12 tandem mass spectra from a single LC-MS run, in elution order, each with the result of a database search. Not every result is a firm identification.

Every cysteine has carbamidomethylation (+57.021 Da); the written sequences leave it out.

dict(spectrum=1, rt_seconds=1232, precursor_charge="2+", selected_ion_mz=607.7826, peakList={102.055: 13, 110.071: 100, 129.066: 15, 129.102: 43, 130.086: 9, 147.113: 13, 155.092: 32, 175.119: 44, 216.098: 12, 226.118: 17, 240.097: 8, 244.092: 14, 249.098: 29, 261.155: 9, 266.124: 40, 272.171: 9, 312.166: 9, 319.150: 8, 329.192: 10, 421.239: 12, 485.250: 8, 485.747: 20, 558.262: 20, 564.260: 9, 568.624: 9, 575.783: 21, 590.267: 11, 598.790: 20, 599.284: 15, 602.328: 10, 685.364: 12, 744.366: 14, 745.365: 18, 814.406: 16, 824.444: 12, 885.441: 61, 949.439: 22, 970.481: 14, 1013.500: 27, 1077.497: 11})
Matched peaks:
m/z 175.119: y1 +R
m/z 602.328: y5
m/z 949.439: y8 +AEM(ox)
m/z 1077.497: y9 +Q
m/z 266.124: b2 +HQ
m/z 685.364: y6-CH4SO
m/z 814.406: y7-CH4SO
m/z 885.441: y8-CH4SO
m/z 1013.500: y9-CH4SO
m/z 249.098: b2-NH3
m/z 319.150: b3-H2O
m/z 575.783: parent-CH4SO^2+
m/z 102.055: Imm-E
m/z 110.071: Imm-H
Peptide call: HQAEM(ox)ALNER (high)
Mods: oxidation on M5
Molecular formula: C48H79N17O18S

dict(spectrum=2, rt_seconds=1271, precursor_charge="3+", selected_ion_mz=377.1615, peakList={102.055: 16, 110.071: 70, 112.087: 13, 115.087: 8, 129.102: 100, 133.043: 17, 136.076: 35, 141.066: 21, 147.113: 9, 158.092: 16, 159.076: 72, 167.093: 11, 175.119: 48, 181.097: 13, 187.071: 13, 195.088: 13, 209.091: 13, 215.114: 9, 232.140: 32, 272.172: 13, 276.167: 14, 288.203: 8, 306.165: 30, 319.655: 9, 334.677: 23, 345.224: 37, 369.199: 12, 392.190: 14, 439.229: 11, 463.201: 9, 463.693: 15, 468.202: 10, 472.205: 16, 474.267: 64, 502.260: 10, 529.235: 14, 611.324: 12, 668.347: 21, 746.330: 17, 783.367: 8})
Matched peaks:
m/z 175.119: y1 +R
m/z 232.140: y2 +G
m/z 345.224: y3 +I
m/z 474.267: y4 +E
m/z 611.324: y5 +H
m/z 306.165: y5^2+
m/z 668.347: y6 +G
m/z 334.677: y6^2+
m/z 783.367: y7 +D
m/z 392.190: y7^2+
m/z 472.205: y8^2+ +C
m/z 187.071: b2 +DA
m/z 158.092: y1-NH3
m/z 215.114: y2-NH3
m/z 463.201: y8-H2O^2+
m/z 463.693: y8-NH3^2+
m/z 159.076: a2
m/z 167.093: int(GH-CO)
m/z 195.088: int(GH)
m/z 102.055: Imm-E
m/z 110.071: Imm-H
m/z 112.087: Imm-R-NH3
m/z 133.043: Imm-C(cam)
Peptide call: DACDGHEIGR (very high)
Mods: only the fixed ones
Molecular formula: C43H68N16O18S

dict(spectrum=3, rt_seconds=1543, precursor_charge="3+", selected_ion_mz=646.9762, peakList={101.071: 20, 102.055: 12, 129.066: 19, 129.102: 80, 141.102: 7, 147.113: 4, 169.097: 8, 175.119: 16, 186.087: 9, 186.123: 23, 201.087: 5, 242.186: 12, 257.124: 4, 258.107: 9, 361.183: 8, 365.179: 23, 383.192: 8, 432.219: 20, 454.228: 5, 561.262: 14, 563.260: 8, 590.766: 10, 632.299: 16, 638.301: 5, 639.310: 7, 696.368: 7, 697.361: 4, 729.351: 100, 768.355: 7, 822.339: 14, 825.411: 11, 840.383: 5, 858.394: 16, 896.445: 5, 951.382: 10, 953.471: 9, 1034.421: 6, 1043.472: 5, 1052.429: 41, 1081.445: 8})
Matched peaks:
m/z 175.119: y1 +R
m/z 361.183: y3 +GE
m/z 432.219: y4 +A
m/z 561.262: y5 +E
m/z 632.299: y6 +A
m/z 729.351: y7 +P
m/z 365.179: y7^2+
m/z 858.394: y8 +E
m/z 1043.472: y10 +GQ
m/z 129.066: b2 +GA
m/z 258.107: b3 +E
m/z 696.368: b8
m/z 825.411: b9 +E
m/z 896.445: b10 +A
m/z 953.471: b11 +G
m/z 840.383: y8-H2O
m/z 101.071: a2
m/z 141.102: int(PA-CO)
m/z 169.097: int(PA)
m/z 186.087: int(GQ)
m/z 186.123: int(GK)
m/z 201.087: int(AE)
m/z 257.124: int(AGQ)
m/z 383.192: int(PGVE)
m/z 454.228: int(PGVEA)
m/z 102.055: Imm-E
Peptide call: GAEGKPGVEAGQEPAEAGER (very high)
Mods: none
Molecular formula: C79H127N25O32

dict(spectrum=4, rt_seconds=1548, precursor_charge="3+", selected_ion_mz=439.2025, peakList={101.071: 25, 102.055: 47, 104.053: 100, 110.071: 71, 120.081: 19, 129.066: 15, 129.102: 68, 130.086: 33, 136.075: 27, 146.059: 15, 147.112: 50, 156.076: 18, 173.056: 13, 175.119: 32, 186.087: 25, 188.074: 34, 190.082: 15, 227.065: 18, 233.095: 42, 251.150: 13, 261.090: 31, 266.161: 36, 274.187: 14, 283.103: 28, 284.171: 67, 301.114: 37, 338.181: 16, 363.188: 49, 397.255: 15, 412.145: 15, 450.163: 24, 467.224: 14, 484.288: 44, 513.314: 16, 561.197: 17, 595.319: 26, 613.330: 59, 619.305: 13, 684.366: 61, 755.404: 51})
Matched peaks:
m/z 147.112: y1 +K
m/z 284.171: y2 +H
m/z 397.255: y3 +L
m/z 484.288: y4 +S
m/z 613.330: y5 +E
m/z 684.366: y6 +A
m/z 755.404: y7 +A
m/z 261.090: b2 +ME
m/z 561.197: b5 +DGQ
m/z 129.102: y1-H2O
m/z 130.086: y1-NH3
m/z 266.161: y2-H2O
m/z 595.319: y5-H2O
m/z 233.095: a2
m/z 173.056: int(DG)
m/z 186.087: int(GQ)
m/z 251.150: int(LH)
m/z 301.114: int(DGQ)
m/z 338.181: int(SLH)
m/z 467.224: int(ESLH)
m/z 101.071: Imm-Q
m/z 102.055: Imm-E
m/z 104.053: Imm-M
m/z 110.071: Imm-H
Peptide call: MEDGQAAESLHK (very high)
Mods: none
Molecular formula: C53H86N16O21S

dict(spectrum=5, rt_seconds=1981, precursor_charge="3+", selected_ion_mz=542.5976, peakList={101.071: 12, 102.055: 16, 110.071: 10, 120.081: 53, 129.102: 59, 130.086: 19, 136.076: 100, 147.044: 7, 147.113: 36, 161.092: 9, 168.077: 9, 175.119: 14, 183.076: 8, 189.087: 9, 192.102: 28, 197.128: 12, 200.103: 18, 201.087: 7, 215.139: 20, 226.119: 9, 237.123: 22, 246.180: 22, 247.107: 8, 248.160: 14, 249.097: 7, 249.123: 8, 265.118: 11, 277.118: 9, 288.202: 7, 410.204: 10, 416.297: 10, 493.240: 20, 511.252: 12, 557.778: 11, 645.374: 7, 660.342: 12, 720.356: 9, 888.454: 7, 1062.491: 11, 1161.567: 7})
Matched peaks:
m/z 147.113: y1 +K
m/z 416.297: y3 +LR
m/z 645.374: y5 +ND
m/z 888.454: y7 +DQ
m/z 557.778: y9^2+ +PE
m/z 129.102: y1-H2O
m/z 130.086: y1-NH3
m/z 720.356: y12-H2O^2+
m/z 265.118: b3-NH3
m/z 101.071: Imm-Q
m/z 102.055: Imm-E
Peptide call: (pyro)-QGIETPEDQNDLRK (high); or YTAQVDAEEKEDVK selected as M+1 (very low)
Mods: cyclisation to pyroglutamate on the N-terminus
Molecular formula: C67H108N20O27

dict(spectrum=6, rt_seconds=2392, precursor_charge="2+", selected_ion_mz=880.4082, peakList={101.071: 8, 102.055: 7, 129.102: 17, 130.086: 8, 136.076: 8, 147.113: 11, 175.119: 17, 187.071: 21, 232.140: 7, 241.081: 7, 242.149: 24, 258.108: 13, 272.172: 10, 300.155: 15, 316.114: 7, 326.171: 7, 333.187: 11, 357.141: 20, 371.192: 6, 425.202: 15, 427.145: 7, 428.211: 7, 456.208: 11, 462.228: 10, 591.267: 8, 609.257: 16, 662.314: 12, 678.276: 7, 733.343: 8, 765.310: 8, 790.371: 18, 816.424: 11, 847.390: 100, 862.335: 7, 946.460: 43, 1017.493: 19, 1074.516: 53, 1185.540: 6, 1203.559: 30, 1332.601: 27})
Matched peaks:
m/z 175.119: y1 +R
m/z 232.140: y2 +G
m/z 333.187: y3 +T
m/z 462.228: y4 +E
m/z 591.267: y5 +E
m/z 662.314: y6 +A
m/z 733.343: y7 +A
m/z 790.371: y8 +G
m/z 847.390: y9 +G
m/z 946.460: y10 +V
m/z 1017.493: y11 +A
m/z 1074.516: y12 +G
m/z 1203.559: y13 +E
m/z 1332.601: y14 +E
m/z 187.071: b2 +GE
m/z 300.155: b3 +L
m/z 428.211: b4 +Q
m/z 1185.540: y13-H2O
m/z 242.149: int(LQ)
m/z 258.108: int(QE)
m/z 316.114: int(EEG)
m/z 371.192: int(ELQ)
m/z 101.071: Imm-Q
m/z 102.055: Imm-E
Peptide call: GELQEEGAVGGAAEETGR (very high)
Mods: none
Molecular formula: C70H114N22O31

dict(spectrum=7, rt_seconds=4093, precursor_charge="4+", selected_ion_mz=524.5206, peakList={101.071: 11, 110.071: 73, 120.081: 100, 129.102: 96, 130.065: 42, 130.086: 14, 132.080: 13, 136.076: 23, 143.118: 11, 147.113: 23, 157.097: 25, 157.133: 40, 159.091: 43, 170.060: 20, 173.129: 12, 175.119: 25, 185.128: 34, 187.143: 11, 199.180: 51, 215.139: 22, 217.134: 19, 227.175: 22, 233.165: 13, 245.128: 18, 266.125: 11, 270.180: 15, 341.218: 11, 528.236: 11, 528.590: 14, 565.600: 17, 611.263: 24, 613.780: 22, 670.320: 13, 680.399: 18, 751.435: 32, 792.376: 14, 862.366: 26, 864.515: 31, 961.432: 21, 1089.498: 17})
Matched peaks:
m/z 175.119: y1 +R
m/z 611.263: y5
m/z 862.366: y8 +GGH
m/z 961.432: y9 +V
m/z 1089.498: y10 +Q
m/z 613.780: y11^2+ +H
m/z 670.320: y12^2+ +I
m/z 792.376: y14^2+ +PF
m/z 528.590: y14^3+
m/z 157.097: b2 +GV
m/z 270.180: b3 +L
m/z 129.102: a2
m/z 199.180: int(LL-CO)
m/z 217.134: int(PF-CO)
m/z 227.175: int(LL)
m/z 245.128: int(PF)
m/z 266.125: int(HQ)
m/z 101.071: Imm-Q
m/z 110.071: Imm-H
m/z 120.081: Imm-F
Peptide call: GVLLEPFIHQVGGHSSMMR (very high)
Mods: none
Molecular formula: C92H147N27O25S2

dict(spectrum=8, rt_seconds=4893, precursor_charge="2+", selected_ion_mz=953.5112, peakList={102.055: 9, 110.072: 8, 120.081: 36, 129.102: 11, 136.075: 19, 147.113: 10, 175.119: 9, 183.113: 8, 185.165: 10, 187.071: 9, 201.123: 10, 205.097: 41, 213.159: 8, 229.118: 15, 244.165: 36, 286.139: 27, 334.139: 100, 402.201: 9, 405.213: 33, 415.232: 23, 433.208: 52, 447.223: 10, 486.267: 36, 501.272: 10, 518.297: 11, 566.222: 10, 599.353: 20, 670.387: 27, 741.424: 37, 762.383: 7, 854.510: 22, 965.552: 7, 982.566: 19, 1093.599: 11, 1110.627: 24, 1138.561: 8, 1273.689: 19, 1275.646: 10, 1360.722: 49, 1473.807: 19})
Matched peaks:
m/z 147.113: y1 +K
m/z 244.165: y2 +P
m/z 415.232: y4 +GN
m/z 486.267: y5 +A
m/z 599.353: y6 +L
m/z 670.387: y7 +A
m/z 741.424: y8 +A
m/z 854.510: y9 +L
m/z 982.566: y10 +Q
m/z 1110.627: y11 +Q
m/z 1273.689: y12 +Y
m/z 1360.722: y13 +S
m/z 1473.807: y14 +I
m/z 205.097: b2 +FG
m/z 334.139: b3 +E
m/z 433.208: b4 +V
m/z 129.102: y1-H2O
m/z 1093.599: y11-NH3
m/z 405.213: a4
m/z 183.113: int(IS-H2O)
m/z 185.165: int(VI-CO)
m/z 187.071: int(GE)
m/z 201.123: int(IS)
m/z 213.159: int(VI)
m/z 229.118: int(EV)
m/z 286.139: int(GEV)
m/z 102.055: Imm-E
m/z 120.081: Imm-F
m/z 136.075: Imm-Y
Peptide call: FGEVISYQQLAALAGNPK (very high)
Mods: none
Molecular formula: C87H136N22O26

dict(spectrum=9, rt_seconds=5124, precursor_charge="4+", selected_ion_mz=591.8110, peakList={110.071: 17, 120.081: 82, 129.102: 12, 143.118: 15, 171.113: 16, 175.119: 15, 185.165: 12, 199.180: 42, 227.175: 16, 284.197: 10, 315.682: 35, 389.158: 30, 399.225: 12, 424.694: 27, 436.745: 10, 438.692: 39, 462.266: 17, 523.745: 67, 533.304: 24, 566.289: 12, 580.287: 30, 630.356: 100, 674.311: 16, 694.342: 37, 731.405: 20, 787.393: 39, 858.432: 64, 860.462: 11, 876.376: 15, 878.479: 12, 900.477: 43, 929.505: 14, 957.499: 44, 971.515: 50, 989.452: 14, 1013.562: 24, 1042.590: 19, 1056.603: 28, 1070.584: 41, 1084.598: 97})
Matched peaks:
m/z 175.119: y1 +R
m/z 462.266: y4 +SSL
m/z 533.304: y5 +A
m/z 630.356: y6 +P
m/z 315.682: y6^2+
m/z 731.405: y7 +T
m/z 878.479: y8 +F
m/z 389.158: b6^2+
m/z 876.376: b7 +V
m/z 438.692: b7^2+
m/z 989.452: b8 +I
m/z 523.745: b9^2+ +G
m/z 580.287: b10^2+ +L
m/z 694.342: b12^2+ +LD
m/z 860.462: y8-H2O
m/z 143.118: int(IG-CO)
m/z 171.113: int(IG)
m/z 199.180: int(LL-CO)
m/z 227.175: int(LL)
m/z 284.197: int(IGL)
m/z 399.225: int(GLLD)
m/z 110.071: Imm-H
m/z 120.081: Imm-F
Peptide call: HMQHENVIGLLDVFTPASSLR (very high)
Mods: none
Molecular formula: C104H166N30O31S

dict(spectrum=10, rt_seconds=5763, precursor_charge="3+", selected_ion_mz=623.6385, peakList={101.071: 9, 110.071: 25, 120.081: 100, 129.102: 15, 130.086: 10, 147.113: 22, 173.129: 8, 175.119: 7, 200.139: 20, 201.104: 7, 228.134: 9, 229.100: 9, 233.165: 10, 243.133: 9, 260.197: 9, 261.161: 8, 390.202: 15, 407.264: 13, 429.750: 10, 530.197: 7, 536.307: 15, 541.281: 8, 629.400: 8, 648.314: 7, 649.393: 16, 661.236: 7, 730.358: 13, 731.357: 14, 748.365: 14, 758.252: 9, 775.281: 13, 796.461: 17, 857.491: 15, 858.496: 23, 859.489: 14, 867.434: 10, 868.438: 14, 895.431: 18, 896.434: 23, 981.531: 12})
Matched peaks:
m/z 147.113: y1 +K
m/z 260.197: y2 +L
m/z 407.264: y3 +F
m/z 536.307: y4 +E
m/z 649.393: y5 +L
m/z 796.461: y6 +F
m/z 981.531: y8 +GQ
m/z 530.197: b4
m/z 661.236: b5 +M
m/z 775.281: b6 +N
m/z 129.102: y1-H2O
m/z 130.086: y1-NH3
m/z 758.252: b6-NH3
m/z 200.139: int(NL-CO)
m/z 228.134: int(NL)
m/z 233.165: int(FL-CO)
m/z 243.133: int(LE)
m/z 261.161: int(FL)
m/z 390.202: int(FLE)
m/z 101.071: Imm-Q
m/z 110.071: Imm-H
m/z 120.081: Imm-F
Peptide call: NDYHMNLGQFLEFLK (very high)
Mods: none
Molecular formula: C86H125N21O24S
Looks chimeric with: RVDFETFLPMLQAVAK [z=3] - y6 629.400, b6 748.365, y8 857.491, b7 895.431

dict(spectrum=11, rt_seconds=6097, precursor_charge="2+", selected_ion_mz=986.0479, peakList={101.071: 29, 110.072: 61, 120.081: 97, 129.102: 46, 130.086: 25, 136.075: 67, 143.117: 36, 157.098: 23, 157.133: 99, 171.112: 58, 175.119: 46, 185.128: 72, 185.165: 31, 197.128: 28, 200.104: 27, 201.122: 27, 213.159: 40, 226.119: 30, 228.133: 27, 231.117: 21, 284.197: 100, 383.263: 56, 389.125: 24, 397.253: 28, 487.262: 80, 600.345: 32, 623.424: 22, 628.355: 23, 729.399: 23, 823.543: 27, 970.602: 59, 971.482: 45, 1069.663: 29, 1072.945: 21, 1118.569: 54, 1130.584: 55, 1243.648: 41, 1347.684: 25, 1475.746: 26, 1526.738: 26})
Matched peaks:
m/z 397.253: y3 +HLK
m/z 623.424: y5 +LL
m/z 823.543: y7 +TV
m/z 970.602: y8 +F
m/z 1069.663: y9 +V
m/z 185.128: b2 +AI
m/z 129.102: y1-H2O
m/z 130.086: y1-NH3
m/z 157.133: a2
m/z 389.125: int(ESGD)
m/z 110.072: Imm-H
m/z 120.081: Imm-F
Peptide call: AIESGDTDLVFTVLLHLK (high)
Mods: none
Molecular formula: C90H147N21O28
Looks chimeric with: AVIVIQDIFGWQLPNTR [z=2] - b2 171.112, y1 175.119, b3 284.197, b4 383.263, y4 487.262, y5 600.345, y9 1118.569

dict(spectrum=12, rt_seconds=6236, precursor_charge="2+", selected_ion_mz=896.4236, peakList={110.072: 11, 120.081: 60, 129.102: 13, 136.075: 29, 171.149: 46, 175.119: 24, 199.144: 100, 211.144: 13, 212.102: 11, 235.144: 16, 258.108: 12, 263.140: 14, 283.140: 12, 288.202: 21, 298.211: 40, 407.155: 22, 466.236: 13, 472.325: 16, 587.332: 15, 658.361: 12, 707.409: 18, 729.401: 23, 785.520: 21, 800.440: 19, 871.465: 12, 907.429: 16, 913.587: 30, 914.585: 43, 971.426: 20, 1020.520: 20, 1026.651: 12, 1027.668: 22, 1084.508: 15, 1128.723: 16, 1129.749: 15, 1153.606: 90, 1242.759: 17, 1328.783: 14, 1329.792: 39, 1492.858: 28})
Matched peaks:
m/z 466.236: y4
m/z 971.426: y8
m/z 1084.508: y9 +I
m/z 129.102: y1-H2O
m/z 907.429: y8-CH4SO
m/z 1020.520: y9-CH4SO
m/z 258.108: b3-H2O
m/z 120.081: Imm-F
Peptide call: STSGFDIINM(ox)LMGFDK (very low); or STSGFDIINMLM(ox)GFDK (very low)
Looks chimeric with: VVVYSNTIQSIIAIIR [z=2] - y1 175.119, b2 199.144, y2 288.202, b3 298.211, y4 472.325, y7 785.520, y8 913.587, y12 1328.783

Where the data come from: Taxon: Homo sapiens. VCaP cells lysed in 5% SDS, trypsin digestion (S-trap), high-pH reverse phase fractionation into 6 fractions, 2 h nanoLC-MS/MS on Q Exactive Plus, label-free quantification with MaxQuant. The sample: strain: VCaP; material: prostate cancer cell line. For digestion, trypsin was used. These are HCD spectra acquired on Q Exactive Plus.